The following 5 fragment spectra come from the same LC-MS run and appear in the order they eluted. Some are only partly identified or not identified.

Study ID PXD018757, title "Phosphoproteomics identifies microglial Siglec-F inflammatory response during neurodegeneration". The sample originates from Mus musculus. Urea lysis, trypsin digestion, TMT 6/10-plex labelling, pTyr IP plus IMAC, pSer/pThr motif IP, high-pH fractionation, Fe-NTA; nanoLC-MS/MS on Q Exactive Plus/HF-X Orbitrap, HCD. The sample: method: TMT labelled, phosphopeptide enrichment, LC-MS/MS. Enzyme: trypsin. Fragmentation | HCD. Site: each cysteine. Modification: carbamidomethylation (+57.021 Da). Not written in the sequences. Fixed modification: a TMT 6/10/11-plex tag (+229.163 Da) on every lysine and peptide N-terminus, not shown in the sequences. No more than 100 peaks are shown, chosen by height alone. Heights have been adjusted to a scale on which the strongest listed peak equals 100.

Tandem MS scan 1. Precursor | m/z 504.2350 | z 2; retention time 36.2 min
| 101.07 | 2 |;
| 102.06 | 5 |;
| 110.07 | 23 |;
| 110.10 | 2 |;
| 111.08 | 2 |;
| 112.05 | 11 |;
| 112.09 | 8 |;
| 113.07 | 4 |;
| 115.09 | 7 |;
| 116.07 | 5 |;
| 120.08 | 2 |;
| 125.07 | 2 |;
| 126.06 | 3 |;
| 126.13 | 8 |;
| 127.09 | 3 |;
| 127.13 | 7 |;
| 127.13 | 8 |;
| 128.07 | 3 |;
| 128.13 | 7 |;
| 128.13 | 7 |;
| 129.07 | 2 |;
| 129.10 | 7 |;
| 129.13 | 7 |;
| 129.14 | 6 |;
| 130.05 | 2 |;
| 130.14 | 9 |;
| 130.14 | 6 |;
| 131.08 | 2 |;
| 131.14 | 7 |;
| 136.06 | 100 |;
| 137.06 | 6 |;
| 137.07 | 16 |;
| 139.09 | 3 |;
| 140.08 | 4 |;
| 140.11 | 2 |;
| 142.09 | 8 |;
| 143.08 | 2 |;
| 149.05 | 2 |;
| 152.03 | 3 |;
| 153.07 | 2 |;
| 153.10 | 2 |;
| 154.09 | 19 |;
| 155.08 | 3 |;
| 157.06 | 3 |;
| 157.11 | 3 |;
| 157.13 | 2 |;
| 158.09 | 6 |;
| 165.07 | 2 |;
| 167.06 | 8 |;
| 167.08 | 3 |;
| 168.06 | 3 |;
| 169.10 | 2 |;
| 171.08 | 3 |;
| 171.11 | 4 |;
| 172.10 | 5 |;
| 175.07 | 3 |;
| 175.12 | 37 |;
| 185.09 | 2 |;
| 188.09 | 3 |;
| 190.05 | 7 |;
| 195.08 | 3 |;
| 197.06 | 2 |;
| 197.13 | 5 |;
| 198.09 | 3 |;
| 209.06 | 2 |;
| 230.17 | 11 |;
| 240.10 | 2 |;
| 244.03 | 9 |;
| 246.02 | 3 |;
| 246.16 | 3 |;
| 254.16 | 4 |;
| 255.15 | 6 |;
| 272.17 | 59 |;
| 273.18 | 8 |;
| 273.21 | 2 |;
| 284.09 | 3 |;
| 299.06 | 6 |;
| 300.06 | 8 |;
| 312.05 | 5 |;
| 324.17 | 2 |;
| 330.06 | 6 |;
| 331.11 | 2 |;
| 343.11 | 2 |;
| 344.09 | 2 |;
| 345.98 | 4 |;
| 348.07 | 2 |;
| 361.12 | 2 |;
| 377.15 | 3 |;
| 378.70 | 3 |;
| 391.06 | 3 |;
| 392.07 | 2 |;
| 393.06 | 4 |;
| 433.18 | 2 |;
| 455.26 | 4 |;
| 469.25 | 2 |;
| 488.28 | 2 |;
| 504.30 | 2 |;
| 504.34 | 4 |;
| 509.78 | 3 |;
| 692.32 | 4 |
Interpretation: none found

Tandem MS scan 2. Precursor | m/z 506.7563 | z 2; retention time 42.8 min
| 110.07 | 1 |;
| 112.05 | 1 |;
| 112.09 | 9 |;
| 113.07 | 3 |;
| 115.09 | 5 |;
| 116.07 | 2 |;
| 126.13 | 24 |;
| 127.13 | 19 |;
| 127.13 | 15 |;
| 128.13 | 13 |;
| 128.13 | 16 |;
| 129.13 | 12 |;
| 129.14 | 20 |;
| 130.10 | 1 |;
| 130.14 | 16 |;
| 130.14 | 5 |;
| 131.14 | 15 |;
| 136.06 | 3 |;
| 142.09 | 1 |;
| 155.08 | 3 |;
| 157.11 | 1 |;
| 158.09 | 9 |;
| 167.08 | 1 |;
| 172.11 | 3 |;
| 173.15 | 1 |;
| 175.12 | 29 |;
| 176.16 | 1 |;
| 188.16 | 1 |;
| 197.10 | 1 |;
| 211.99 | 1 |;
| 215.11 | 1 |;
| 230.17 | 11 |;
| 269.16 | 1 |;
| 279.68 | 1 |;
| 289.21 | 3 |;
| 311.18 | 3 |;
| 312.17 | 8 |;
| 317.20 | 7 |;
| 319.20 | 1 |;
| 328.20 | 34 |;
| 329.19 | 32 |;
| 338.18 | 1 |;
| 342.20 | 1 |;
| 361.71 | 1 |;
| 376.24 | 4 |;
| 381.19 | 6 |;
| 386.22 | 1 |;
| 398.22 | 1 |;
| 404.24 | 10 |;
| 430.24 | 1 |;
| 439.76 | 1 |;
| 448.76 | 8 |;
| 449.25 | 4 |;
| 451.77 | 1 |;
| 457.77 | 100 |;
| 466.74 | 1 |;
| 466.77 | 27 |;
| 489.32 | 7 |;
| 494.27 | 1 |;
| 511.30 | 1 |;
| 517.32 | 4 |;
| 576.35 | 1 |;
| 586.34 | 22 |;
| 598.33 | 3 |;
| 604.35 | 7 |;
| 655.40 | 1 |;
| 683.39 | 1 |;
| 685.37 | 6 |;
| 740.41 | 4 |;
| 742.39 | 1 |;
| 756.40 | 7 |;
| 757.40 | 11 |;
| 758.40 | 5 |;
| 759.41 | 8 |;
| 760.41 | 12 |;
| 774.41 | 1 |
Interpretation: SSLS[+79.9663]PGR
Probability: 0.70
Other possibilities: SSIS[+79.9663]PGR, probability 0.15
These differ only by I and L, which have the same mass.
Peaks accounted for under the best match: 175.12 [y1], 329.19 [y3], 317.20 [b1], 404.24 [b2], 517.32 [b3], 157.11 [y1-H2O], 158.09 [y1-NH3], 215.11 [y2-NH3], 311.18 [y3-H2O], 312.17 [y3-NH3], 398.22 [y4-H3PO4], 511.30 [y5-H3PO4], 598.33 [y6-H3PO4], 386.22 [b2-H2O], 586.34 [b4-H3PO4], 683.39 [b5-H3PO4], 740.41 [b6-H3PO4], 289.21 [a1], 376.24 [a2], 489.32 [a3], 457.77 [p-H3PO4 2+], 155.08 [int PG], 112.09 [imm(R-NH3)], 230.17 [whole tag], 126.13 [reporter], 127.13 [reporter], 127.13 [reporter], 128.13 [reporter], 128.13 [reporter], 129.13 [reporter], 129.14 [reporter], 130.14 [reporter], 130.14 [reporter], 131.14 [reporter]

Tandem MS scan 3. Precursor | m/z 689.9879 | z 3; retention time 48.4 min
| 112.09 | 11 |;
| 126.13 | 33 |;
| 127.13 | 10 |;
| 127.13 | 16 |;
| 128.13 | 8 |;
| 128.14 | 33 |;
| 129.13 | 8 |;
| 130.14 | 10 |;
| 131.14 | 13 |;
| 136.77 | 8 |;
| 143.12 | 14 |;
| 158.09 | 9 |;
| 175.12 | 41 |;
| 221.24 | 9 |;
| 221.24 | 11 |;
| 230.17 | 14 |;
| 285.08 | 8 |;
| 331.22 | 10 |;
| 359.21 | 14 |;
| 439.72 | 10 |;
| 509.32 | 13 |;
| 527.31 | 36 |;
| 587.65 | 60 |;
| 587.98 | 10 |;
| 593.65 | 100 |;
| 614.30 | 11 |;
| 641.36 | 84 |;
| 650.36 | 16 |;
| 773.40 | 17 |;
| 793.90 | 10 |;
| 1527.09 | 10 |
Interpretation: unknown

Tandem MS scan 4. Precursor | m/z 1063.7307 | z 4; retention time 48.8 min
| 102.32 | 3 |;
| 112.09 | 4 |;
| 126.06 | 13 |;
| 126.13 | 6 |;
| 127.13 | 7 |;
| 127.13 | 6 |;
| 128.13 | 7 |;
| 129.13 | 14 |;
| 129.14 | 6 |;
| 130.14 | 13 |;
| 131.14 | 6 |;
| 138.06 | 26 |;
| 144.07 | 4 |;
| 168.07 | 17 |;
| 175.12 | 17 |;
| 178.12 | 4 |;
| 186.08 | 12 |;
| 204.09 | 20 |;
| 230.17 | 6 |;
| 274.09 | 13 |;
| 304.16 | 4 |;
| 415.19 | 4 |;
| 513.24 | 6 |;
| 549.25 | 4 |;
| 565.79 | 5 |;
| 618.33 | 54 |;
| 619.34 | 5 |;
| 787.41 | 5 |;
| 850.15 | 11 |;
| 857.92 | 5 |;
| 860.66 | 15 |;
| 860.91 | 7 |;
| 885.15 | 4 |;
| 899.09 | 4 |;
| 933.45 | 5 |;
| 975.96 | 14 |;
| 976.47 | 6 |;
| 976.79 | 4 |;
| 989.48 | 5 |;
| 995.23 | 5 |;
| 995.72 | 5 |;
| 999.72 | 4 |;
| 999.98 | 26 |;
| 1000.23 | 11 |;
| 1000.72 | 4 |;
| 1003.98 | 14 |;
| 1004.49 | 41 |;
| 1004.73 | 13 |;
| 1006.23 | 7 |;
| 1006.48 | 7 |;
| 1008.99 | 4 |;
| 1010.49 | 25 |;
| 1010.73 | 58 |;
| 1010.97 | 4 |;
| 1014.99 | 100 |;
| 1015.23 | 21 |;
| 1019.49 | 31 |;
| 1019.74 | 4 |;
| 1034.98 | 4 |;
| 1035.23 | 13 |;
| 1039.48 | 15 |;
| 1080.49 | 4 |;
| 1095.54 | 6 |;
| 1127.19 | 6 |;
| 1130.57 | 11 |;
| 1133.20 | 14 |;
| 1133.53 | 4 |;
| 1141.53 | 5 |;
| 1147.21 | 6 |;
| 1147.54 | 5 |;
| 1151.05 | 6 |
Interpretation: unassigned

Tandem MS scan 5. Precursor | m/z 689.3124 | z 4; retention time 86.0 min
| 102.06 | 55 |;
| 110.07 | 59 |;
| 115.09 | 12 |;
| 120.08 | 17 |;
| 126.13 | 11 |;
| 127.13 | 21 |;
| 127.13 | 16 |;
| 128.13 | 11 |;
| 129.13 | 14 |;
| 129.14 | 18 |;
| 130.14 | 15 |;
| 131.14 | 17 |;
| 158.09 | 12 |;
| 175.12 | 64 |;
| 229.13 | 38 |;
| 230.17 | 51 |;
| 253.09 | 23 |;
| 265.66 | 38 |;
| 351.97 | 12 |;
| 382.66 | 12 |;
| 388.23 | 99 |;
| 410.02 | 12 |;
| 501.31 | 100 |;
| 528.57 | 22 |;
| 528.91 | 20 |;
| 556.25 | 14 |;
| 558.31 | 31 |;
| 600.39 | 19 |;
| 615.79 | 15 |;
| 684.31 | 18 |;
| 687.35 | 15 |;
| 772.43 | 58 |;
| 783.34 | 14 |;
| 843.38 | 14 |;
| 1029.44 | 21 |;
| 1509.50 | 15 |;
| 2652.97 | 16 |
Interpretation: no confident match